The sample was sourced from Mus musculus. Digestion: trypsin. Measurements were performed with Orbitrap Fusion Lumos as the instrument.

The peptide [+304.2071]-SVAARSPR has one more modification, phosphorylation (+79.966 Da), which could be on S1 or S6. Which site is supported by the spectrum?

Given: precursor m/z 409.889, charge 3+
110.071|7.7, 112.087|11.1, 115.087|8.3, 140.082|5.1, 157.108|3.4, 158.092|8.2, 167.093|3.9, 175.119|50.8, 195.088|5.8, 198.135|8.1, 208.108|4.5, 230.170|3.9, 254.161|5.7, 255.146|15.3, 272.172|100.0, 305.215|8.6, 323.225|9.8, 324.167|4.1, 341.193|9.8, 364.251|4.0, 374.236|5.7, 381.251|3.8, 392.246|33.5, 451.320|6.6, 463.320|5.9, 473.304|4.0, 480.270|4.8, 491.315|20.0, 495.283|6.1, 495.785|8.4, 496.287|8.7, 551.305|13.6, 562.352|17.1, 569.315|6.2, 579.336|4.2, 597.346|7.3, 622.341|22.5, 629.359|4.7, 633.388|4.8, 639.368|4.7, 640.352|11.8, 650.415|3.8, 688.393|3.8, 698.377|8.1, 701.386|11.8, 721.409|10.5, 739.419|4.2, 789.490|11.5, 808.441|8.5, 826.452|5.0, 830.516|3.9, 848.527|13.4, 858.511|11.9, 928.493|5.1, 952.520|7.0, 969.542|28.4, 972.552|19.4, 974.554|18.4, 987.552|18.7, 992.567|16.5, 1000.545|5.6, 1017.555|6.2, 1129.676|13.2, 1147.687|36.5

Localized to S6: [+304.2071]-SVAARS[+79.9663]PR. For b1 at 392.246, b2 at 491.315 and b3 at 562.352, S6 gives a match and placement on S1 gives none.

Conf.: 0.99
Interpreted peaks:
* 112.087 = immonium R-NH3
* 157.108 = y1-H2O
* 158.092 = y1-NH3
* 175.119 = y1
* 254.161 = y2-H2O
* 255.146 = y2-NH3
* 272.172 = y2
* 305.215 = tag ion
* 341.193 = y3-H3PO4
* 364.251 = a1
* 392.246 = b1
* 463.320 = a2
* 473.304 = b2-H2O
* 491.315 = b2
* 562.352 = b3
* 633.388 = b4
* 639.368 = y6-H3PO4
* 789.490 = b5
* 858.511 = b6-H3PO4